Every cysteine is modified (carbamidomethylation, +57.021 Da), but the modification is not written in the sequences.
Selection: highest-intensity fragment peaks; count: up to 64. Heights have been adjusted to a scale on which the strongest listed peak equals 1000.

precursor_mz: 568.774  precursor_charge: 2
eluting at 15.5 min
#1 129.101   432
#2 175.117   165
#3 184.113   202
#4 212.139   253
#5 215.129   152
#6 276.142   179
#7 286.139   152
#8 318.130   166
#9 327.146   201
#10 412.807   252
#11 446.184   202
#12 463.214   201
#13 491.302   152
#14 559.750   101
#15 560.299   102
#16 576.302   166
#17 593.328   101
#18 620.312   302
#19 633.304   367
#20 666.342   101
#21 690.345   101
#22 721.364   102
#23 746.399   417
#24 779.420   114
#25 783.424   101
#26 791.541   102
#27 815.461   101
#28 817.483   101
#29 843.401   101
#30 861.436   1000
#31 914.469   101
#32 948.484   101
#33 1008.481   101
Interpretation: M[Oxidation]KDLGIQCR, fairly high
PTMs: oxidation on M1 | Chemical formula: C45H81N15O15S2 | Calculated mass: 1135.5478 Da | Intensity explained: 46% | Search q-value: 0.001 | Taxon: Mus musculus | Measured neutral mass: 1135.533 Da | Order taken from the database: M1-K2, Q7-C8
What each peak is: 175.117 (y1+) | 276.142 (b2+) | 318.130 (y2-NH3+) | 446.184 (y3-NH3+) | 463.214 (y3+) | 576.302 (y4+) | 633.304 (y5+) | 746.399 (y6+) | 843.401 (y7-H2O+) | 861.436 (y7+)

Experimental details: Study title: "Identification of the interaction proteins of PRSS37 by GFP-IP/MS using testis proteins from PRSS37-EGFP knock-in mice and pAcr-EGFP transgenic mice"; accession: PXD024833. The sample comes from Mus musculus. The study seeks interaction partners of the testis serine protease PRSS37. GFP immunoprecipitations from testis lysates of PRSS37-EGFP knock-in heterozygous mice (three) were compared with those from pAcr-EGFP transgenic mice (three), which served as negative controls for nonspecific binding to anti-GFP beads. Sample details: material: testis; genotype: PRSS37-EGFP knock-in heterozygous; extract: anti-GFP immunoprecipitation. Digestion enzyme: trypsin. Acquired on TripleTOF 5600.